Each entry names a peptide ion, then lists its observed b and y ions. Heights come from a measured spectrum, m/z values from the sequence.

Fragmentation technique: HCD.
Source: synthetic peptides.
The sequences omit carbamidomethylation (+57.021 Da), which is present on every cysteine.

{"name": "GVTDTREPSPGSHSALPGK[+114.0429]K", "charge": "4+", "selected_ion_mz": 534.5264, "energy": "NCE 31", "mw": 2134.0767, "productMz": [147.11,157.10,258.14,272.17,389.25,398.22,446.27,476.27,543.32,548.30,588.31,596.83,626.65,640.34,656.41,660.34,663.66,688.87,727.45,759.36,814.48,943.45], "int": [20,130,20,30,10,10,10,30,260,10,260,160,160,20,40,1000,10,40,50,20,80,10], "assignment": ["y1+","b2+","b3+","y4++","y2+","y11+++","y3+","y8++","y4+","y10++","y16+++","y11++","y17+++","y12++","y5+","y18+++","b19+++","y13++","y6+","b7+","y7+","b9+"]}

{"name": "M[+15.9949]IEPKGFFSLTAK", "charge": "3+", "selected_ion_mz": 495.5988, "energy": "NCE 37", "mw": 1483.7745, "productMz": [147.11,216.64,218.15,261.13,308.16,319.20,333.69,390.17,432.28,499.79,519.31,548.31,666.38,672.34,813.45,870.47,998.57,1095.62], "int": [980,20,850,310,40,970,40,210,290,260,1000,280,760,40,160,780,190,60], "assignment": ["y1+","y4++","y2+","b2+","b5++","y3+","y6++","b3+","y4+","y9++","y5+","y10++","y6+","b6+","y7+","y8+","y9+","y10+"]}

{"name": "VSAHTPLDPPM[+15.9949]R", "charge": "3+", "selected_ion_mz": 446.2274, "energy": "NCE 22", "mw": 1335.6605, "productMz": [187.11,210.11,248.63,258.63,297.16,316.15,353.70,395.20,411.21,419.21,421.22,459.74,496.25,516.26,540.27,575.79,593.30,619.30,631.29,706.39,821.42,841.42], "int": [60,10,10,870,20,100,50,30,480,280,50,20,130,1000,20,50,20,240,150,80,290,40], "assignment": ["b2+","y3++","b5++","y4++","b6++","y5++","b7++","b4+","b8++","y3+","y7++","b9++","b5+","y4+","y9++","y10++","b6+","y11++","y5+","b7+","b8+","y7+"]}

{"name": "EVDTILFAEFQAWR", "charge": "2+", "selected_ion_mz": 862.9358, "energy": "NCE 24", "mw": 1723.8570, "productMz": [175.12,229.12,344.15,361.20,432.24,445.19,558.28,560.29,671.36,707.36,818.43,836.40,889.47,907.44,1018.51,1054.51,1165.58,1167.59,1280.68,1364.67,1381.73,1496.75], "int": [100,40,50,130,150,230,280,140,220,240,90,360,60,670,50,1000,10,980,130,20,50,70], "assignment": ["y1+","b2+","b3+","y2+","y3+","b4+","b5+","y4+","b6+","y5+","b7+","y6+","b8+","y7+","b9+","y8+","b10+","y9+","y10+","b12+","y11+","y12+"]}

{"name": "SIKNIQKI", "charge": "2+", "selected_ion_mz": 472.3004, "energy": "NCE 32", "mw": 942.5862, "productMz": [132.10,201.12,260.20,329.22,372.24,388.26,428.78,443.26,501.34,556.35,615.38,684.40,743.48,812.50], "int": [200,370,670,110,470,120,90,310,100,320,410,240,1000,70], "assignment": ["y1+","b2+","y2+","b3+","y6++","y3+","y7++","b4+","y4+","b5+","y5+","b6+","y6+","b7+"]}

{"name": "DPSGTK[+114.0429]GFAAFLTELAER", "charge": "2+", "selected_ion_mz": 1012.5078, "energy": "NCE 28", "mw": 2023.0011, "productMz": [175.12,375.20,458.19,488.28,617.33,700.33,718.37,783.92,831.46,834.44,862.95,904.42,906.47,954.99,975.45,978.53,1046.49,1049.56,1120.60,1193.56,1267.67,1306.64,1324.69,1566.83], "int": [80,80,70,80,90,200,130,130,190,90,210,130,270,1000,130,280,110,280,300,50,150,60,590,100], "assignment": ["y1+","y3+","b5+","y4+","y5+","b6+","y6+","y13++","y7+","y14++","y15++","b8+","y16++","y17++","b9+","y8+","b10+","y9+","y10+","b11+","y11+","b12+","y12+","y13+"]}